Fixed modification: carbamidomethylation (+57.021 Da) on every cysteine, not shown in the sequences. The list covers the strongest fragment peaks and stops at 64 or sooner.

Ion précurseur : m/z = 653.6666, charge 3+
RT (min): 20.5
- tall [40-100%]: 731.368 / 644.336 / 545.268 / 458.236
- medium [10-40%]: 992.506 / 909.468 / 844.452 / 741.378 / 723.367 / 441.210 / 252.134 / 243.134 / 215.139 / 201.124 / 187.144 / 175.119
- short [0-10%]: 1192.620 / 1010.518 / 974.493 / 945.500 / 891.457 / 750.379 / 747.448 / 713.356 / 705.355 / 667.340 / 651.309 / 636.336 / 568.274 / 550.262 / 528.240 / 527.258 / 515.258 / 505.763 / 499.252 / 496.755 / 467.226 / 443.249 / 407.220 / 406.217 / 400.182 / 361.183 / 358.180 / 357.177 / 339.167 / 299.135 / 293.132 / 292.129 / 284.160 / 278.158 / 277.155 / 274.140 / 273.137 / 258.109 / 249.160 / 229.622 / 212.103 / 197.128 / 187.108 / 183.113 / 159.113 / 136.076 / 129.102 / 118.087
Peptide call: GEIVMTQSPATLSVSPGER
Confidence: 90%
Other candidates: nothing close
Mods: none; Formula: C82H139N23O30S; Explained intensity: 66%; Neutral mass: 1957.978 Da; Specificity: one end was not made by the enzyme; Stretches of unproven order: G1-A10, G17-E18
Identified fragments: 175.12 [y1], 361.18 [y3], 458.24 [y4], 229.62 [y4²⁺], 545.27 [y5], 273.14 [y5²⁺], 644.34 [y6], 731.37 [y7], 844.45 [y8], 945.50 [y9], 441.21 [y4-NH3], 527.26 [y5-H2O], 528.24 [y5-NH3], 713.36 [y7-H2O], 159.11 [int. SV-CO], 183.11 [int. LS-H2O], 187.11 [int. SV], 187.14 [int. TL-CO], 197.13 [int. TL-H2O], 201.12 [int. LS], 215.14 [int. TL], 243.13 [int. EI], 274.14 [int. SVS], 284.16 [int. VSP], 357.18 [int. SPAT]

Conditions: The sample comes from Homo sapiens. enzyme=trypsin. Instrument = Q Exactive HF.